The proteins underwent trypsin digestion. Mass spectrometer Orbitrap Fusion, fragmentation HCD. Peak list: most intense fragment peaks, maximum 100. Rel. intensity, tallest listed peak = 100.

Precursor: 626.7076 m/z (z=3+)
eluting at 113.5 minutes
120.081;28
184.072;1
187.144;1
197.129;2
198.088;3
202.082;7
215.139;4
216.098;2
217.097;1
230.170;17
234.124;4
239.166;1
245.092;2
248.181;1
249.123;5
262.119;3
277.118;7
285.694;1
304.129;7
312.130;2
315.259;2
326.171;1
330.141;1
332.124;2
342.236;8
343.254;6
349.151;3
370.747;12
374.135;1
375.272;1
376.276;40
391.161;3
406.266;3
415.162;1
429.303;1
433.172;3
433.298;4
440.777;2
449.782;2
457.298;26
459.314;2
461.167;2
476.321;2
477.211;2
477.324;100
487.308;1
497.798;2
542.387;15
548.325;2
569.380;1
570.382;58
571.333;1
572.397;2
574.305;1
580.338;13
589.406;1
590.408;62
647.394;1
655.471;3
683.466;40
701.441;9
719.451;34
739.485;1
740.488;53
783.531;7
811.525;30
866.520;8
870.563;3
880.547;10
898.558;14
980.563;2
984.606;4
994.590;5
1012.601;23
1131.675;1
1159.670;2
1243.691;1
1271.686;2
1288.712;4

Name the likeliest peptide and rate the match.
(tmt)-LNILGASNFEITK(tmt) (0.99)

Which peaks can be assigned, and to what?
* 120.081 = imm. F
* 184.072 = int. SN-H2O
* 187.144 = int. IT-CO
* 197.129 = int. IT-H2O
* 198.088 = int. GAS-H2O
* 202.082 = int. SN
* 215.139 = int. IT
* 216.098 = int. GAS
* 230.170 = intact tag
* 234.124 = int. NF-CO
* 239.166 = y2++
* 249.123 = int. FE-CO
* 262.119 = int. NF
* 277.118 = int. FE
* 315.259 = a1+
* 330.141 = int. GASN
* 343.254 = b1+
* 349.151 = int. SNF
* 376.276 = y1+
* 391.161 = int. NFE
* 429.303 = a2+
* 457.298 = b2+
* 459.314 = y2-H2O+
* 477.324 = y2+
* 542.387 = a3+
* 570.382 = b3+
* 572.397 = y3-H2O+
* 590.408 = y3+
* 655.471 = a4+
* 683.466 = b4+
* 701.441 = y4-H2O+
* 719.451 = y4+
* 740.488 = b5+
* 783.531 = a6+
* 811.525 = b6+
* 866.520 = y5+
* 870.563 = a7+
* 880.547 = b7-H2O+
* 898.558 = b7+
* 980.563 = y6+
* 984.606 = a8+
* 994.590 = b8-H2O+
* 1012.601 = b8+
* 1131.675 = a9+
* 1159.670 = b9+
* 1271.686 = b10-NH3+
* 1288.712 = b10+

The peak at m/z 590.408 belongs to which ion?
The peak at m/z 590.408 is y3+: the last 3 residues (ITK), charge 1+.

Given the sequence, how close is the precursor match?
The calculated m/z comes out at 626.7082, for an error of -1.0 ppm.

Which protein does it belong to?
Juvenile hormone binding protein 3, isoform A (Jhbp3, Q9VN71), residues 88 to 100 (other genes whose proteins hold it: 1).

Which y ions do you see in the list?
y1, y2, y3, y4, y5 and y6.